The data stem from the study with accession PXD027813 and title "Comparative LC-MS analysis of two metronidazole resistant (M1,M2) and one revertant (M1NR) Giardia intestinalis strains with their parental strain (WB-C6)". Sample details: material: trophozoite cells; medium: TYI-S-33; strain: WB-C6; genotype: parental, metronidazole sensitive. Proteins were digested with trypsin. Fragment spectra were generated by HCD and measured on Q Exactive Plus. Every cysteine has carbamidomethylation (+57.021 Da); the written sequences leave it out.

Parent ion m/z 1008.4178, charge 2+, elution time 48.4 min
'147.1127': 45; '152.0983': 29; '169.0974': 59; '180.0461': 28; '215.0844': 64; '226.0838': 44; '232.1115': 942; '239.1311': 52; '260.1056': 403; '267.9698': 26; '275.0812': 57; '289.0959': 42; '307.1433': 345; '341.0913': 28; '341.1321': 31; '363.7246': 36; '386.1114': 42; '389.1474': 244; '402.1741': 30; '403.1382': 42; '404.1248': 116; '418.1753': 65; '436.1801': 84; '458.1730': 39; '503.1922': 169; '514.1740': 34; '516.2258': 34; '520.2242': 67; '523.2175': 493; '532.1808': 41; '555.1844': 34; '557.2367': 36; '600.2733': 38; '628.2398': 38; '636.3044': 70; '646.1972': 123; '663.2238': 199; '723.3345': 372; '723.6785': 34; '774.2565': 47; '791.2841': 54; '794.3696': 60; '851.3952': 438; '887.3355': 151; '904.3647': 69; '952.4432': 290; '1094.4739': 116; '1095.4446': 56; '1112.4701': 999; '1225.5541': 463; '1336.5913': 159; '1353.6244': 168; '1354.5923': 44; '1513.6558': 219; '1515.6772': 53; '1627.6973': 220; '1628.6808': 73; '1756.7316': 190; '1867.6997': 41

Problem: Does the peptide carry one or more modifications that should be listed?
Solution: No, none.

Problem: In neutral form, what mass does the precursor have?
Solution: Multiplying (m/z − 1.00728) by 2 gives a neutral mass of 2014.821 Da.

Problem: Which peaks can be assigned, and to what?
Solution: 147.1127 [y1] | 307.1433 [y2] | 436.1801 [y3] | 523.2175 [y4] | 636.3044 [y5] | 723.3345 [y6] | 794.3696 [y7] | 851.3952 [y8] | 952.4432 [y9] | 1112.4701 [y10] | 1225.5541 [y11] | 1353.6244 [y12] | 1513.6558 [y13] | 1627.6973 [y14] | 1756.7316 [y15] | 260.1056 [b2] | 389.1474 [b3] | 503.1922 [b4] | 663.2238 [b5] | 791.2841 [b6] | 904.3647 [b7] | 418.1753 [y3-H2O] | 1094.4739 [y10-H2O] | 1095.4446 [y10-NH3] | 1336.5913 [y12-NH3] | 646.1972 [b5-NH3] | 774.2565 [b6-NH3] | 887.3355 [b7-NH3] | 232.1115 [a2] | 275.0812 [int. NC] | 289.0959 [int. CQ] | 386.1114 [int. ENC-H2O] | 403.1382 [int. NCQ] | 404.1248 [int. ENC] | 516.2258 [int. NCQI] | 532.1808 [int. ENCQ]

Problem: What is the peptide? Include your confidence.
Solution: CVENCQICTGASLSECK
Chance of being right: 99%

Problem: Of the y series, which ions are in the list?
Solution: y1, y2, y3, y4, y5, y6, y7, y8, y9, y10, y11, y12, y13, y14 and y15.

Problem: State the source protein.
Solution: High cysteine membrane protein Group 5 (GL50803_0050380, A0A644EY15, Giardia intestinalis), residues 437 to 453.

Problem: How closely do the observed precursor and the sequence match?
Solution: The calculated m/z comes out at 1008.4181, for an error of -0.3 ppm.